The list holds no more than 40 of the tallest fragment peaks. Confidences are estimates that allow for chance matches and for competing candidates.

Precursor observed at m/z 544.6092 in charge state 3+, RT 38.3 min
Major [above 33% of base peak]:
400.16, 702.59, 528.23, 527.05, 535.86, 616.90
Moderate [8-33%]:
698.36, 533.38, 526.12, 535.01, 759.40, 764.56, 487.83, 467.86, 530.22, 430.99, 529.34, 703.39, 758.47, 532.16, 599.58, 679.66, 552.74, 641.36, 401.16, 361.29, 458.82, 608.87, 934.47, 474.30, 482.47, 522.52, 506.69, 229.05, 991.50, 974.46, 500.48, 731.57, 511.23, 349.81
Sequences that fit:
* NNN[+0.9840]GKYEIGIQPQR 0.95
Modifications: deamidation on N3 | Theoretical neutral mass: 1630.8063 Da | Precursor error: -0.3 ppm | Bonds covered: 6 of 13 | Taxon: Clostridioides difficile
Peak identities:
- y3, 400.16
- y12 2+, 702.59
- y4, 528.23
- y6, 698.36
- y13 2+, 759.40
- b8 2+, 467.86
- y4 M+1, 529.34
- b10 2+ or y9 2+, 552.74
- y5, 641.36
- b8-H2O 2+, 458.82
- b8, 934.47
- y13 3+, 506.69
- b2, 229.05
- b9, 991.50
- b5-H2O or y4-NH3, 511.23
- y6 2+, 349.81

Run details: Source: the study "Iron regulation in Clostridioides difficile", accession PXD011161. The sample originates from Clostridioides difficile 050-P50-2011. Sample details: material: cells (cytoplasmic proteome); genotype: wild type; treatment: low iron; dose: 0.2 µM iron; time: exponential growth phase; medium: Clostridium difficile minimal medium (CDMM). Peptides were produced with trypsin as the protease. Precursors were fragmented using CID; instrument: LTQ Orbitrap Elite. The fragment scans are low resolution (about ±0.5 m/z).